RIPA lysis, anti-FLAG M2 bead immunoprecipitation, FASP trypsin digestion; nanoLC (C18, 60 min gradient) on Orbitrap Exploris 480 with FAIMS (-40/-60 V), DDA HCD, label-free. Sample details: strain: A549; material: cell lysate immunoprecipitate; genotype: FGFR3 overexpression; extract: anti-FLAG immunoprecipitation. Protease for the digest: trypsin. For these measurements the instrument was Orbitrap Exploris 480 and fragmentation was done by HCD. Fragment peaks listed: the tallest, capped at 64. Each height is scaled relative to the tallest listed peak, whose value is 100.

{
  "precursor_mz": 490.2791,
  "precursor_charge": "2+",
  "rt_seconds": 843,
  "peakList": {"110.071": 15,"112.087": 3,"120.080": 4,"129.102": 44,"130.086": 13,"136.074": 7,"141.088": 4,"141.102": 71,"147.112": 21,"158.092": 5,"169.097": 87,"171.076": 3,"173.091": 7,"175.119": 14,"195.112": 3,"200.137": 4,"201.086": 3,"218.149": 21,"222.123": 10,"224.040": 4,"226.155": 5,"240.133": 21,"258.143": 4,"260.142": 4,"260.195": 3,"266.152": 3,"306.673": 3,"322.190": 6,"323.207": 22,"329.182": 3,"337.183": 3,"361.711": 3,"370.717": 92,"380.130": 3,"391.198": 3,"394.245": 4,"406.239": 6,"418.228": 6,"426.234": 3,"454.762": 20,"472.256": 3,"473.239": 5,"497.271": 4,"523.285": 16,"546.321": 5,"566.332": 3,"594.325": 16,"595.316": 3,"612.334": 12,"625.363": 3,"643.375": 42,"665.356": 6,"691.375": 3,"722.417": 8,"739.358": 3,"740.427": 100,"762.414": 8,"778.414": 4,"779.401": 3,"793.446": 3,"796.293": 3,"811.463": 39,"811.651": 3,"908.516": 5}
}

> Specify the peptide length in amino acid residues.
Residues: 10.

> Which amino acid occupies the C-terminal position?
Lysine, written K.

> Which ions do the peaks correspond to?
y1 (147.112), y2 (218.149), y4 (418.228), y5 (546.321), y6 (643.375), y6²⁺ (322.190), y7 (740.427), y7²⁺ (370.717), y8 (811.463), y8²⁺ (406.239), y9 (908.516), y9²⁺ (454.762), b2 (169.097), b3 (240.133), b4 (337.183), b8 (762.414), y1-H2O (129.102), y1-NH3 (130.086), y2-H2O (200.137), y3-H2O (329.182), y6-H2O (625.363), y7-H2O (722.417), y7-H2O²⁺ (361.711), y8-H2O (793.446), b3-H2O (222.123), a2 (141.102), int AE-CO (173.091), int PP (195.112), int AE (201.086), int PK (226.155), int PPK (323.207), int APPK (394.245), int PKAE (426.234), int PKAEA (497.271), int PPKAE (523.285), int PPKAEA (594.325)

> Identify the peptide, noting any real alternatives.
APAPPKAEAK (confidence 0.99)

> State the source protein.
Large ribosomal subunit protein uL23 (RPL23A, P62750), residues 9 to 18.

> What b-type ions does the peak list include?
b2, b3, b4 and b8.